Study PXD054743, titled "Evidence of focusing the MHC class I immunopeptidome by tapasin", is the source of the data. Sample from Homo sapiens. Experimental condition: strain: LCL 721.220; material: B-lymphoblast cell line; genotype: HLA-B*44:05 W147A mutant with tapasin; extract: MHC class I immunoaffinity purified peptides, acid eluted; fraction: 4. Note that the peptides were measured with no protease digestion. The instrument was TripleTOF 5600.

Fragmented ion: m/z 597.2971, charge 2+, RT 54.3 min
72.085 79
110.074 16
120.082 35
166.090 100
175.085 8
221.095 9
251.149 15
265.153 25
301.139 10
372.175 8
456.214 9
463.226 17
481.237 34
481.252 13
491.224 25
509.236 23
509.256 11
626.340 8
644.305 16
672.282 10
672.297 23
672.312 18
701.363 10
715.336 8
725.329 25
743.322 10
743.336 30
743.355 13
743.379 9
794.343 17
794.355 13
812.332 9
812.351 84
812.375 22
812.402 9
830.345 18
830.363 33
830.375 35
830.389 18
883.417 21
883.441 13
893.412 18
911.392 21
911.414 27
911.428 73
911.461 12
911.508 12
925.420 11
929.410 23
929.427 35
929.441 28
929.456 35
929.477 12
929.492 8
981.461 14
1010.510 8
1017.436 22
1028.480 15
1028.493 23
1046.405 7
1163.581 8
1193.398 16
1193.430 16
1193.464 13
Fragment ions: 166.090 y1 | 265.153 y2 | 372.175 b3 | 509.236 b4 | 672.297 b5 | 743.336 b6 | 830.363 b7 | 929.441 b8 | 1028.493 b9 | 491.224 b4-H2O | 725.329 b6-H2O | 812.351 b7-H2O | 911.428 b8-H2O | 456.214 b8-H2O++ | 1010.510 b9-H2O | 481.237 a4 | 644.305 a5 | 715.336 a6 | 251.149 int. LH | 110.074 immonium H | 120.082 immonium F
Call: EELHYASVVF (high)
PTMs: none
Backbone bonds with an ion: 7 of 9
From protein: CMRF35-like molecule 8 (CD300A, Q9UGN4)
Location: 263-272
Precursor neutral mass: 1192.580 Da
Order taken from the database: E1-L3